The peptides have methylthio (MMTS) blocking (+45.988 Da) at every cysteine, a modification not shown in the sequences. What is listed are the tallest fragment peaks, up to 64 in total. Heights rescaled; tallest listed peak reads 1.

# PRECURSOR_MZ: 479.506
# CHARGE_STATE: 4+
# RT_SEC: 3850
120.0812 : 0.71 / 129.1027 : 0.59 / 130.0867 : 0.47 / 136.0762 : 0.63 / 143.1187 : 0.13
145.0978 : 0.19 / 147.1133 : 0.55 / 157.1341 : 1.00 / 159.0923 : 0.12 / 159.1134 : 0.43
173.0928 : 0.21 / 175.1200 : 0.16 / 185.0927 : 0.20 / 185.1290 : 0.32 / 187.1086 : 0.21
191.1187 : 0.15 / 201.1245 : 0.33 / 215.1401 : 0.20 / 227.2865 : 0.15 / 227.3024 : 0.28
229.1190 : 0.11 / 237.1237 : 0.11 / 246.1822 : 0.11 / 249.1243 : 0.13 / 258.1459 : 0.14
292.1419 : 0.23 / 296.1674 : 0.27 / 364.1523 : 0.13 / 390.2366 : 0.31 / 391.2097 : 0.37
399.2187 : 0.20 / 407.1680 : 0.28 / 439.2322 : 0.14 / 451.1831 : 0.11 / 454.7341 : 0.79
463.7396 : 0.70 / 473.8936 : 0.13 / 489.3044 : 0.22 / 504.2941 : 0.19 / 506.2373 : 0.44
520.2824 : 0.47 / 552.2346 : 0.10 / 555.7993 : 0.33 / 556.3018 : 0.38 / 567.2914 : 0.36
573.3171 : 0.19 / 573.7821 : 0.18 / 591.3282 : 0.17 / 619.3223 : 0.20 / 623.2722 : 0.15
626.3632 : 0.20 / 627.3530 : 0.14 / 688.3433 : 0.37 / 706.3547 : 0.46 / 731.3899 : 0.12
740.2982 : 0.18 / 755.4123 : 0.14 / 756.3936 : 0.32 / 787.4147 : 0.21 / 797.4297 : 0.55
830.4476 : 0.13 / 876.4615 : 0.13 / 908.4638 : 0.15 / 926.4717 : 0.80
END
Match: DPGHVLSVAIEGNHVGSVK
Estimated probability: 99%
Modified residues: none
Calculated monoisotopic mass: 1913.9959 Da
Cleavages seen: 13 of 18
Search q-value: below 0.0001
Precursor neutral mass: 1913.995 Da
Order not fixed by the main ion series: D1-H4, G12-N13, G16-S17
Fragment ions:
y1: 147.1133
y2: 246.1822
y4: 390.2366
y5: 489.3044
y6: 626.3632
y8: 797.4297
y8++: 399.2187
y9: 926.4717
y9++: 463.7396
y10++: 520.2824
y11++: 555.7993
b4: 407.1680
b5: 506.2373
b6: 619.3223
b7: 706.3547
b9: 876.4615
y1-H2O: 129.1027
y1-NH3: 130.0867
y4-NH3++: 187.1086
y9-H2O: 908.4638
y9-H2O++: 454.7341
b7-H2O: 688.3433
b8-H2O: 787.4147
a2: 185.0927
a6: 591.3282
int(AI-CO): 157.1341
int(AI): 185.1290
int(LS): 201.1245
int(SVA): 258.1459
int(PGH): 292.1419
int(PGHV): 391.2097
int(PGHVL): 504.2941
y11++ isotope: 556.3018

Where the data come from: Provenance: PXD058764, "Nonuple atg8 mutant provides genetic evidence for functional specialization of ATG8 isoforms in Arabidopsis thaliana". Organism(s): Arabidopsis thaliana. Sample conditions: strain: Col-0; material: seedlings, 7-day-old; extract: streptavidin pull-down of biotinylated proteins, on-bead trypsin digest. The digesting enzyme was trypsin. The peptide ions were fragmented by HCD; the mass spectrometer was Orbitrap Exploris 480.